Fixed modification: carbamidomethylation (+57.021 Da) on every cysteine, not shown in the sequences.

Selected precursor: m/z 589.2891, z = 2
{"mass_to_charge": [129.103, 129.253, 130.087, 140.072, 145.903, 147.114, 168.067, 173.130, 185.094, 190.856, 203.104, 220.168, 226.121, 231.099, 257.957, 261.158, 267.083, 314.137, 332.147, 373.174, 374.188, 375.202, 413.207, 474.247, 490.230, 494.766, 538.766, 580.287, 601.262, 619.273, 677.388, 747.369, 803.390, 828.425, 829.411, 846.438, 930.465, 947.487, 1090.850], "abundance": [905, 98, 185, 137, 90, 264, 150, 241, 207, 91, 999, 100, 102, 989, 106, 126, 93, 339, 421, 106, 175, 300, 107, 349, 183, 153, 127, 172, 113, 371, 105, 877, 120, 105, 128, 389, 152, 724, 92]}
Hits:
#1 TETVKEDNNK | 99%
Mods: none | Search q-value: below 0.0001 | From protein: Eukaryotic translation initiation factor 4 gamma 3 isoform X1 (LOC113495640, A0A7E5VPR5) | Position in protein: 759-768 | Organism: Trichoplusia ni | Neutral mass: 1176.564 Da
Assignments: a2 = 203.104 | b2 = 231.099 | y1-H2O = 129.103 | y6 = 747.369 | y8 = 947.487 | b3 = 332.147 | y7 = 846.438 | y5 = 619.273 | y8++ = 474.247 | b3-H2O = 314.137 | y3 = 375.202 | y1 = 147.114 | y1-NH3 = 130.087 | y4 = 490.230 | y6++ = 374.188 | parent-H2O++ = 580.287 | y8-NH3 = 930.465 | y7-NH3 = 829.411 | y9++ = 538.766 | y2 = 261.158 | b7 = 803.390 | y5-H2O = 601.262 | b4-H2O = 413.207 | int. KED = 373.174 | y7-H2O = 828.425

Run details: The specimen is from Trichoplusia ni. Proteolysis: trypsin. Spectra were acquired by HCD fragmentation; the instrument was Orbitrap Exploris 480.